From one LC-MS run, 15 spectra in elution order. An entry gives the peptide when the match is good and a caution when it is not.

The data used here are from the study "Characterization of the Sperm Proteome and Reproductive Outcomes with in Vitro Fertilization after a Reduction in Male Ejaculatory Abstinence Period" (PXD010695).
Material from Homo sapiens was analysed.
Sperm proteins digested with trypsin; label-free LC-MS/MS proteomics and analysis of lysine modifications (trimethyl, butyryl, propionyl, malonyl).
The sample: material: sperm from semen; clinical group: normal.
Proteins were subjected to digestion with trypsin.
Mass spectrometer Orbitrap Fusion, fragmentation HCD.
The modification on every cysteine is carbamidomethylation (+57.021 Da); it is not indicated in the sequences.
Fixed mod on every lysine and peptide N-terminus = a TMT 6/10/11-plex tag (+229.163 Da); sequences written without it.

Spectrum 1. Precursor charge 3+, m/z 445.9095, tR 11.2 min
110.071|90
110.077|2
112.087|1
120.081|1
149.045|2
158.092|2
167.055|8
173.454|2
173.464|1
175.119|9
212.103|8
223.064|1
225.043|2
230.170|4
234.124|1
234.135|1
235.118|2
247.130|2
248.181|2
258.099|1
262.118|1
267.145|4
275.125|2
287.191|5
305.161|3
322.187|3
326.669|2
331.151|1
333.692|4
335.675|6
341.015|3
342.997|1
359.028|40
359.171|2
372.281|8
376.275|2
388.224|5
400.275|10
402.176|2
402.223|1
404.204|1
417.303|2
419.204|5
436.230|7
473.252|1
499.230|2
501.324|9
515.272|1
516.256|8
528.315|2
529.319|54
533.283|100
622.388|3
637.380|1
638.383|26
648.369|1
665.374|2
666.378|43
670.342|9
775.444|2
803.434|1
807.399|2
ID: GIEHHPNFR [99%]
Formula: C57[13C]4H91N18[15N]O15
Calculated monoisotopic mass: 1334.7047 Da
Labelled peaks:
175.119 y1
322.187 y2
436.230 y3
533.283 y4
267.145 y4++
670.342 y5
335.675 y5++
807.399 y6
404.204 y6++
287.191 b1
400.275 b2
529.319 b3
666.378 b4
333.692 b4++
803.434 b5
402.223 b5++
158.092 y1-NH3
305.161 y2-NH3
419.204 y3-NH3
515.272 y4-H2O
516.256 y4-NH3
648.369 b4-H2O
372.281 a2
501.324 a3
638.383 a4
775.444 a5
212.103 internal PN
234.124 internal NF-CO
235.118 internal HP
247.130 internal HH-CO
262.118 internal NF
275.125 internal HH
359.171 internal PNF
110.071 immonium H
112.087 immonium R-NH3
120.081 immonium F
230.170 intact tag

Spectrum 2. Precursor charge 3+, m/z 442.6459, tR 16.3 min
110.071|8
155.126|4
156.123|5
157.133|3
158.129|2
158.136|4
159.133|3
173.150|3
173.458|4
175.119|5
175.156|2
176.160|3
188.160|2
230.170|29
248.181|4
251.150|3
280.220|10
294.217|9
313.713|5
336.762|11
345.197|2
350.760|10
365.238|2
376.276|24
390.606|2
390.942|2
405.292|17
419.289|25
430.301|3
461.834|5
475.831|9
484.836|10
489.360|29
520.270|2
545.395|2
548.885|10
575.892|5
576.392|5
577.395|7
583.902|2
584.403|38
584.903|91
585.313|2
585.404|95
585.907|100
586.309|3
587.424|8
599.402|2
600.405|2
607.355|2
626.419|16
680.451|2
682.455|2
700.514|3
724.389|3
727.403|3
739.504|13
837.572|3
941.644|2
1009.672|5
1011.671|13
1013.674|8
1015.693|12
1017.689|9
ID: KLVPVRR [60%] or anything else [40%]
Labelled peaks:
175.119 y1
626.419 y5
313.713 y5++
739.504 y6
587.424 b1
294.217 b1++
700.514 b2
350.760 b2++
230.170 intact tag

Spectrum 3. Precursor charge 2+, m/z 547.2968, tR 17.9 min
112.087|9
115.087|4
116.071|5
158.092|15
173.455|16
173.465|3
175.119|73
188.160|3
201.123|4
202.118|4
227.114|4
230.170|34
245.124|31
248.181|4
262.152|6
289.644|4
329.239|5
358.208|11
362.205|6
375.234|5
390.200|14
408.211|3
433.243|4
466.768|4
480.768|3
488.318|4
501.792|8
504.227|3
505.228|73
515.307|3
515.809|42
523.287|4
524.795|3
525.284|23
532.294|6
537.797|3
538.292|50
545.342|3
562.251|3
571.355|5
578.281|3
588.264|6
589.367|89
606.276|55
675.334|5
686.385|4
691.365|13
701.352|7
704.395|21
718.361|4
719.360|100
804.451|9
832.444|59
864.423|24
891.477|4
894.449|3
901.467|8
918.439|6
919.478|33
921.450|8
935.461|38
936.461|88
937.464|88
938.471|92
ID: CDTLLSR [99%]
Formula: C42[13C]4H81N12[15N]O15S
Calculated monoisotopic mass: 1092.5800 Da
Labelled peaks:
175.119 y1
262.152 y2
375.234 y3
488.318 y4
589.367 y5
704.395 y6
390.200 b1
505.228 b2
606.276 b3
719.360 b4
832.444 b5
919.478 b6
158.092 y1-NH3
245.124 y2-NH3
358.208 y3-NH3
571.355 y5-H2O
686.385 y6-H2O
588.264 b3-H2O
701.352 b4-H2O
901.467 b6-H2O
362.205 a1
578.281 a3
691.365 a4
804.451 a5
891.477 a6
538.292 p-H2O++
201.123 internal LS
112.087 immonium R-NH3
230.170 intact tag

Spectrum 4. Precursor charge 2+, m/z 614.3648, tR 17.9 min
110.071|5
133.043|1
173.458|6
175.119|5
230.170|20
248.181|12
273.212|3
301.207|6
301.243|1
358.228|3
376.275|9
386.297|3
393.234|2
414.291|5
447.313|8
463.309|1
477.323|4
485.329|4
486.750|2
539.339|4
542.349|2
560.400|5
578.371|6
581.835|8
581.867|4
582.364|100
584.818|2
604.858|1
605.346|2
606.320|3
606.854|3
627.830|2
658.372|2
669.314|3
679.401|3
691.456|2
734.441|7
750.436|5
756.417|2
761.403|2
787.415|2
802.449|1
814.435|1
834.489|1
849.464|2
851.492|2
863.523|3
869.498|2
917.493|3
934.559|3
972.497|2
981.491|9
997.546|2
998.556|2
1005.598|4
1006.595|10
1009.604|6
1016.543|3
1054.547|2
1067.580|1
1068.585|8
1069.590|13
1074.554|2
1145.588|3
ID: AIAGM(+15.99)YK [80%] or ALAM(+15.99)GYK [10%]
Labelled peaks for the leading candidate:
376.275 y1
539.339 y2
814.435 y5
301.207 b1
414.291 b2
485.329 b3
542.349 b4
679.401 y4-CH4SO
750.436 y5-CH4SO
863.523 y6-CH4SO
273.212 a1
386.297 a2
582.364 p-CH4SO++
230.170 intact tag

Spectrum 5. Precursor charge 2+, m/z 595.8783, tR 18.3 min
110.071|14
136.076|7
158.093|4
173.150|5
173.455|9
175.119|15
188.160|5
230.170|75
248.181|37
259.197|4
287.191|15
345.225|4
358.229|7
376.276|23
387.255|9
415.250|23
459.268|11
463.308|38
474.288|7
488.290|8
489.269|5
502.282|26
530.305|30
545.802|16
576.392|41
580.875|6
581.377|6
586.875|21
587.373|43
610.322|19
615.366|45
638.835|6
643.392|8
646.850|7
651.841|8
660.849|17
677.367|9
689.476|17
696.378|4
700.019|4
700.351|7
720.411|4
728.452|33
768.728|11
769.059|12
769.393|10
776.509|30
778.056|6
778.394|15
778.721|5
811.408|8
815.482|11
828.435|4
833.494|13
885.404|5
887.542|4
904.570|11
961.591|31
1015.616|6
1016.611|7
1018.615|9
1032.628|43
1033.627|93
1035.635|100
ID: GQSIISK [99%]
Formula: C47[13C]8H97N11[15N]2O15
Calculated monoisotopic mass: 1189.7436 Da
Labelled peaks:
376.276 y1
463.308 y2
576.392 y3
689.476 y4
776.509 y5
904.570 y6
287.191 b1
415.250 b2
502.282 b3
615.366 b4
728.452 b5
815.482 b6
887.542 y6-NH3
259.197 a1
387.255 a2
474.288 a3
587.373 a4
586.875 p-H2O++
230.170 intact tag

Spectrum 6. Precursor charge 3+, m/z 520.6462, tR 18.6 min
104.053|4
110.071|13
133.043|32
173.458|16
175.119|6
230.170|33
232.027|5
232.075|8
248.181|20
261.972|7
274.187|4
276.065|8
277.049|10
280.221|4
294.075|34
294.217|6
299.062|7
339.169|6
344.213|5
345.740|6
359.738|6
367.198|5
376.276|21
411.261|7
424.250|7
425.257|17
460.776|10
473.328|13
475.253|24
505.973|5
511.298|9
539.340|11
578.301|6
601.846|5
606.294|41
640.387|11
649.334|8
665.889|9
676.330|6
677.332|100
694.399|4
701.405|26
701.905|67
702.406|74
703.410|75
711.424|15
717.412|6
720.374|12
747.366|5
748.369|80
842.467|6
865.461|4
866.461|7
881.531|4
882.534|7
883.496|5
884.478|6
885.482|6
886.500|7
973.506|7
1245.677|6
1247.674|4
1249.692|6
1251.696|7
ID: KMMATYK [90%]
Formula: C62[13C]12H125N12[15N]3O16S2
Calculated monoisotopic mass: 1558.9184 Da
Labelled peaks:
376.276 y1
539.340 y2
640.387 y3
711.424 y4
842.467 y5
973.506 y6
294.217 b1++
359.738 b2++
425.257 b3++
460.776 b4++
511.298 b5++
694.399 y4-NH3
104.053 immonium M
230.170 intact tag

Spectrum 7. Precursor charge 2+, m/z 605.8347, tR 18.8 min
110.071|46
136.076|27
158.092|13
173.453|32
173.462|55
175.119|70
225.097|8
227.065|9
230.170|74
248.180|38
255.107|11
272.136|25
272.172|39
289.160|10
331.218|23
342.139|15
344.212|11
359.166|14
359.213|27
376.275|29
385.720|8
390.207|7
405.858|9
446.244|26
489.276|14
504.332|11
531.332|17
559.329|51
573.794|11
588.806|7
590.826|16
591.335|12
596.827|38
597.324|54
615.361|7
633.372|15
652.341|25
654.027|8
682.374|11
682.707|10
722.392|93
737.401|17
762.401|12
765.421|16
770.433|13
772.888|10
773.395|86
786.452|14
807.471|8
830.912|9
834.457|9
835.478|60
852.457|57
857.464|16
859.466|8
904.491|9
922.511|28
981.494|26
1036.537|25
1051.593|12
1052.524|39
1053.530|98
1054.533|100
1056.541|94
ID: ESIYLSNR [99%]
Formula: C50[13C]4H88N13[15N]O17
Calculated monoisotopic mass: 1209.6556 Da
Labelled peaks:
175.119 y1
289.160 y2
489.276 y4
652.341 y5
765.421 y6
852.457 y7
359.213 b1
446.244 b2
559.329 b3
722.392 b4
835.478 b5
922.511 b6
158.092 y1-NH3
272.136 y2-NH3
359.166 y3-NH3
904.491 b6-H2O
331.218 a1
531.332 a3
596.827 p-H2O++
597.324 p-NH3++
136.076 immonium Y
230.170 intact tag

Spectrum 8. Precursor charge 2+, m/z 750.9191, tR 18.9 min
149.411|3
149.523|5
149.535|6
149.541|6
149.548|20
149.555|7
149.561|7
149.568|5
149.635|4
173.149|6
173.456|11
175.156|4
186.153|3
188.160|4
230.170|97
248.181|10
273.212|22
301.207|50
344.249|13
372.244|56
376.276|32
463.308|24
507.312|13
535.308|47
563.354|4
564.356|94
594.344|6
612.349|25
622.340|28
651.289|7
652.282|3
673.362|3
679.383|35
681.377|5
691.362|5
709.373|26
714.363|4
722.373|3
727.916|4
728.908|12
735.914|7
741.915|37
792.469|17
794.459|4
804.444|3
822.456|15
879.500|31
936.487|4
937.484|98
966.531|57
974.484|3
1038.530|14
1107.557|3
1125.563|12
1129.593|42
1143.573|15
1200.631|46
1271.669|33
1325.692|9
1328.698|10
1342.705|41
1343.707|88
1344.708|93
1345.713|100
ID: AAYSSLDTSK [99%]
Formula: C60[13C]8H111N13[15N]2O22
Calculated monoisotopic mass: 1499.8237 Da
Labelled peaks:
376.276 y1
463.308 y2
564.356 y3
679.383 y4
792.469 y5
879.500 y6
966.531 y7
1129.593 y8
1200.631 y9
301.207 b1
372.244 b2
535.308 b3
622.340 b4
709.373 b5
822.456 b6
937.484 b7
1038.530 b8
1125.563 b9
691.362 b5-H2O
804.444 b6-H2O
1107.557 b9-H2O
273.212 a1
344.249 a2
507.312 a3
594.344 a4
681.377 a5
794.459 a6
741.915 p-H2O++
230.170 intact tag

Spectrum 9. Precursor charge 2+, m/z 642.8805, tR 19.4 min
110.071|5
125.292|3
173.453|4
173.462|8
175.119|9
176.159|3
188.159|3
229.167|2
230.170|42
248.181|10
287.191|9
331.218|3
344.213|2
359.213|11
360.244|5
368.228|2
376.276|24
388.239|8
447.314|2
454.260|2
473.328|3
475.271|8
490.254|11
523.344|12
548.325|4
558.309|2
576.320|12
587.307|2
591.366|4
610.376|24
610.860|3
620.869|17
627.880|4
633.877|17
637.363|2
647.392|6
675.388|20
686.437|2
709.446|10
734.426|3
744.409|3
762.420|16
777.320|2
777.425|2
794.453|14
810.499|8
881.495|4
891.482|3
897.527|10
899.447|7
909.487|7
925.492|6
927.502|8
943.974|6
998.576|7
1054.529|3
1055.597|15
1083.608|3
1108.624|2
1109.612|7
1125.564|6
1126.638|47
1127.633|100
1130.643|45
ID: GTSTVSFK [99%]
Formula: C52[13C]8H99N11[15N]2O17
Calculated monoisotopic mass: 1283.7491 Da
Labelled peaks:
376.276 y1
523.344 y2
610.376 y3
709.446 y4
810.499 y5
897.527 y6
998.576 y7
287.191 b1
388.239 b2
475.271 b3
576.320 b4
675.388 b5
762.420 b6
909.487 b7
558.309 b4-H2O
744.409 b6-H2O
891.482 b7-H2O
360.244 a2
548.325 a4
647.392 a5
734.426 a6
881.495 a7
633.877 p-H2O++
230.170 intact tag

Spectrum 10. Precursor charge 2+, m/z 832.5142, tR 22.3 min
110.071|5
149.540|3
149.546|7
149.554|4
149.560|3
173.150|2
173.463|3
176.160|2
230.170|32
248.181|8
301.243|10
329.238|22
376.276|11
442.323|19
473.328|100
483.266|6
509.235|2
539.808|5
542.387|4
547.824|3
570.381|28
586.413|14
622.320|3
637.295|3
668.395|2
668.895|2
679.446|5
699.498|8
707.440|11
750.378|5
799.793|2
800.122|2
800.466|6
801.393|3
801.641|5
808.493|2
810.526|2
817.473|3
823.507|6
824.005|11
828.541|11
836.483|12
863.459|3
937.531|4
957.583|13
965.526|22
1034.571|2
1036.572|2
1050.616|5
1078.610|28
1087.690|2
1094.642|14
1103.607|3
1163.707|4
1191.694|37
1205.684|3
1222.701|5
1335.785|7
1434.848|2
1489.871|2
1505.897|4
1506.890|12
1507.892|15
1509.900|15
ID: VLQHEELLPK [99%]
Formula: C71[13C]8H132N16[15N]2O20
Calculated monoisotopic mass: 1663.0074 Da
Labelled peaks:
376.276 y1
473.328 y2
586.413 y3
699.498 y4
828.541 y5
957.583 y6
1094.642 y7
547.824 y7++
1222.701 y8
1335.785 y9
668.395 y9++
329.238 b1
442.323 b2
570.381 b3
707.440 b4
836.483 b5
965.526 b6
483.266 b6++
1078.610 b7
539.808 b7++
1191.694 b8
810.526 y5-H2O
301.243 a1
542.387 a3
679.446 a4
808.493 a5
937.531 a6
1050.616 a7
1163.707 a8
823.507 p-H2O++
824.005 p-NH3++
509.235 internal HEEL
110.071 immonium H
230.170 intact tag
668.895 y9++ M+1

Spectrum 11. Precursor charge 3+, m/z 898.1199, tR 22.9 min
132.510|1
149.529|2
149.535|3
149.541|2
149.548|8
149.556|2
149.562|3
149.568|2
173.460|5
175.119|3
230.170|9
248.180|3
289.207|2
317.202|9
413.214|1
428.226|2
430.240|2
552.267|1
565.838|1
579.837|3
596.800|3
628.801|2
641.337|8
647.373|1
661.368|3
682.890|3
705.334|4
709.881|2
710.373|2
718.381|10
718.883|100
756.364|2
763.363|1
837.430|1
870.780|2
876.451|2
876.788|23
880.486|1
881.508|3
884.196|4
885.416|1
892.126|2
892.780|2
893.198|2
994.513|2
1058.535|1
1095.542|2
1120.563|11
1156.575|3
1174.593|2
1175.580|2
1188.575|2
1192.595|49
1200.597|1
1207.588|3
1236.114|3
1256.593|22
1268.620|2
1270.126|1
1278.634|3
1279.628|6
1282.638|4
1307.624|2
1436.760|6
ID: SPWSNKYDPPLEDGAM(+15.99)PSAR [90%]
Formula: C113[13C]8H184N28[15N]2O37S
Calculated monoisotopic mass: 2691.3368 Da
Labelled peaks:
175.119 y1
430.240 y4
705.334 y7
1256.593 y12
628.801 y12++
1188.575 y19++
317.202 b1
579.837 b6++
661.368 b7++
1436.760 b8
718.883 b8++
994.513 b13++
1058.535 b15++
413.214 y4-NH3
641.337 y7-CH4SO
756.364 y8-CH4SO
1095.542 y11-CH4SO
1192.595 y12-CH4SO
596.800 y12-CH4SO++
1307.624 y13-CH4SO
1156.575 y19-CH4SO++
709.881 b8-H2O++
710.373 b8-NH3++
289.207 a1
876.788 p-CH4SO+++
552.267 internal PPLED
230.170 intact tag

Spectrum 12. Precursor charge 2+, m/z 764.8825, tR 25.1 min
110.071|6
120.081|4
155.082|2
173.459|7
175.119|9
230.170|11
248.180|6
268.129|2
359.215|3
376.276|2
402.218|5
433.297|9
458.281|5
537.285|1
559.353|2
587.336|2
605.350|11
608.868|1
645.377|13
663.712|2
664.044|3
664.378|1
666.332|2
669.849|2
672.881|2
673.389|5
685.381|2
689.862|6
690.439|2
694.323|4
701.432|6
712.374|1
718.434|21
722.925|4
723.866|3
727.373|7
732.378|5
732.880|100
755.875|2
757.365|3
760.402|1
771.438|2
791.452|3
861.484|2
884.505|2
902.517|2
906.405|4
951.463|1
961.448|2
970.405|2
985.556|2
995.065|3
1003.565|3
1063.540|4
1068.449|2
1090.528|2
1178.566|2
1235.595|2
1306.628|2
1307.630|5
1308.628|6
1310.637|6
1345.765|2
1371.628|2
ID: GDYEM(+15.99)EIASLR [90%]
Formula: C62[13C]4H106N15[15N]O23S
Calculated monoisotopic mass: 1527.7442 Da
Labelled peaks:
175.119 y1
559.353 y5
402.218 b2
694.323 b4
970.405 b6
771.438 y7-CH4SO
1063.540 y9-CH4SO
1178.566 y10-CH4SO
906.405 b6-CH4SO
1090.528 b8-CH4SO
537.285 a3
666.332 a4
732.880 p-CH4SO++
755.875 p-H2O++
230.170 intact tag

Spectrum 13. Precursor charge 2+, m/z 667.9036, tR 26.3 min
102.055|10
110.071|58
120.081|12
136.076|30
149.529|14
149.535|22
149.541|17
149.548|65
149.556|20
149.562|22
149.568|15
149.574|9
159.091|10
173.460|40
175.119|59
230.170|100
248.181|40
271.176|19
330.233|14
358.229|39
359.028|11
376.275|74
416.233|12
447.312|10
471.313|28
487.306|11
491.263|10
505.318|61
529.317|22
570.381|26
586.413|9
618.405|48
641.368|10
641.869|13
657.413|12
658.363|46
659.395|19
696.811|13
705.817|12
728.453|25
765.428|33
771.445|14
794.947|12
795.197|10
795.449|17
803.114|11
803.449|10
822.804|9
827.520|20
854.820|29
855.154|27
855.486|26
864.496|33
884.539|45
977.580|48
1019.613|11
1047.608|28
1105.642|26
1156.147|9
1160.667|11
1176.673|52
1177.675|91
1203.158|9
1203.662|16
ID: QLVSAVGYLR [99%]
Formula: C58[13C]4H104N15[15N]O16
Calculated monoisotopic mass: 1333.7921 Da
Labelled peaks:
175.119 y1
765.428 y7
864.496 y8
977.580 y9
358.229 b1
471.313 b2
570.381 b3
657.413 b4
728.453 b5
827.520 b6
884.539 b7
1047.608 b8
271.176 y2-NH3
491.263 y4-NH3
330.233 a1
1019.613 a8
659.395 p-NH3++
136.076 immonium Y
230.170 intact tag

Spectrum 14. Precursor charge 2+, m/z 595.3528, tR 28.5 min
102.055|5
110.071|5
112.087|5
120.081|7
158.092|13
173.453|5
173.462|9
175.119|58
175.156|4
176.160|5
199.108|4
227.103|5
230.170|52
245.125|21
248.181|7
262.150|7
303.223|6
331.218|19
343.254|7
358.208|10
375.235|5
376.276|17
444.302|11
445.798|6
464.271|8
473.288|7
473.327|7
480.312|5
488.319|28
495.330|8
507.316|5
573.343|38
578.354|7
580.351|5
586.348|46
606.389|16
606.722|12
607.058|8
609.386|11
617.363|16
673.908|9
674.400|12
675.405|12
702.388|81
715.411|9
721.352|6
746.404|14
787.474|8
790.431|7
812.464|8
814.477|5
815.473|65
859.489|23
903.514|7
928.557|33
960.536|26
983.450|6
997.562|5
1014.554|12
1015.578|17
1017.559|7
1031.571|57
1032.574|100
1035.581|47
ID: TLEEILSR [99%]
Formula: C49[13C]4H93N12[15N]O17
Calculated monoisotopic mass: 1188.6917 Da
Labelled peaks:
175.119 y1
262.150 y2
375.235 y3
488.319 y4
617.363 y5
746.404 y6
859.489 y7
331.218 b1
444.302 b2
573.343 b3
702.388 b4
815.473 b5
928.557 b6
1015.578 b7
158.092 y1-NH3
245.125 y2-NH3
358.208 y3-NH3
303.223 a1
787.474 a5
586.348 p-H2O++
102.055 immonium E
112.087 immonium R-NH3
230.170 intact tag
Further peaks fit a co-eluting peptide: SFPCFDEPAMK (3+), giving y1 376.276, b2 464.271, y2 507.316, y3 578.354, y4 675.405, b4 721.352, b6 983.450

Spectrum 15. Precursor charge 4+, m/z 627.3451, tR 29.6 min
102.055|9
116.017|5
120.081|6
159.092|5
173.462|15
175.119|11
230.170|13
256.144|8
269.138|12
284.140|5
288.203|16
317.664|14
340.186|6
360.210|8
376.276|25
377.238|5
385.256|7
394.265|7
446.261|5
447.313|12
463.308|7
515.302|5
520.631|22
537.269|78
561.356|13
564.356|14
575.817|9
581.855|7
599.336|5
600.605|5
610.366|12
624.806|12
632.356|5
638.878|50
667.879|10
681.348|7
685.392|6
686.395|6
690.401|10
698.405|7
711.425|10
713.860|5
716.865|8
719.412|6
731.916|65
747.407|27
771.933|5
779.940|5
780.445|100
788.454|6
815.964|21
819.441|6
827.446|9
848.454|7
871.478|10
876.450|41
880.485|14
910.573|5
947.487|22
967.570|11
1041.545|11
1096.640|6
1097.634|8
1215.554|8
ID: FCPLEAPWGGPHWKPLR [99%]
Formula: C114[13C]8H178N28[15N]2O25S
Calculated monoisotopic mass: 2505.3509 Da
Labelled peaks:
175.119 y1
288.203 y2
385.256 y3
581.855 y7++
610.366 y8++
638.878 y9++
731.916 y10++
780.445 y11++
520.631 y11+++
815.964 y12++
880.485 y13++
377.238 b1
537.269 b2
747.407 b4
876.450 b5
947.487 b6
771.933 y11-NH3++
871.478 y13-H2O++
719.412 a4
848.454 a5
256.144 internal PW-CO
284.140 internal PW
340.186 internal PLE
102.055 immonium E
120.081 immonium F
159.092 immonium W
230.170 intact tag